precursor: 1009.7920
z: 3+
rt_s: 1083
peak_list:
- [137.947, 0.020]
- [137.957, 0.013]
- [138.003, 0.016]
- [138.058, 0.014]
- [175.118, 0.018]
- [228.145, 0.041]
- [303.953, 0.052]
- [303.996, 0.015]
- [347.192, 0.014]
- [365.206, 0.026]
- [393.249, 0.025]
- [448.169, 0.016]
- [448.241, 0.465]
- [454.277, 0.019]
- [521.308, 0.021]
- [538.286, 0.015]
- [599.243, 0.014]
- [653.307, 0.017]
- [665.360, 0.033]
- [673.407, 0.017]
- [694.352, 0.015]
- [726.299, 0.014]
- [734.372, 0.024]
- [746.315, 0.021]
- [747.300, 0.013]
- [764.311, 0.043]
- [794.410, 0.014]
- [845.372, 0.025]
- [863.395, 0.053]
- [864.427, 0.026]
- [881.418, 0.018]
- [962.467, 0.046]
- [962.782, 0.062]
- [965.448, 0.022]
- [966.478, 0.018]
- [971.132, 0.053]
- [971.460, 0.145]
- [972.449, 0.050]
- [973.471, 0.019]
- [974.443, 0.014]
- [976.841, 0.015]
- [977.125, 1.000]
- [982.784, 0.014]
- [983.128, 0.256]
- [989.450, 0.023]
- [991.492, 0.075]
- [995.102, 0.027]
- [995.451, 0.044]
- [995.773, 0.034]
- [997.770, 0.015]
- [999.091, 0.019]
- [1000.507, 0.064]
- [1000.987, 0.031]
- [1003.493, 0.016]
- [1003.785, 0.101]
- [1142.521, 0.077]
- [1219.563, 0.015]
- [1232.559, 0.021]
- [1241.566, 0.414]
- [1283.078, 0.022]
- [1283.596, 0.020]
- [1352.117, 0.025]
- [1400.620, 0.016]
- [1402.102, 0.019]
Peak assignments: prec-H3PO4+++ (977.13), b4-H3PO4 (448.24), y30++ (1241.57), prec-H2O+++ (1003.79), y28++ (1142.52), b2 (228.15), b3 (365.21), y31-H3PO4++ (1283.08), y30-H2O++ (1232.56), y21-H2O++ (746.32), y1 (175.12), b11++ (653.31), y32++ (1400.62), b6-H2O (726.30), b3-H2O (347.19)
Likeliest peptide: RAHT[+79.9663]PTPGIYMGRPTHSGGGGGGGGGGGGGGGGR (prob. 0.55) / something unlisted (prob. 0.45)
Measured neutral mass: 3026.354 Da

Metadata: Organism(s): Homo sapiens. Conditions of this sample: run type: blank. For digestion, trypsin was used. Spectra were acquired by HCD fragmentation; the instrument was Q Exactive HF.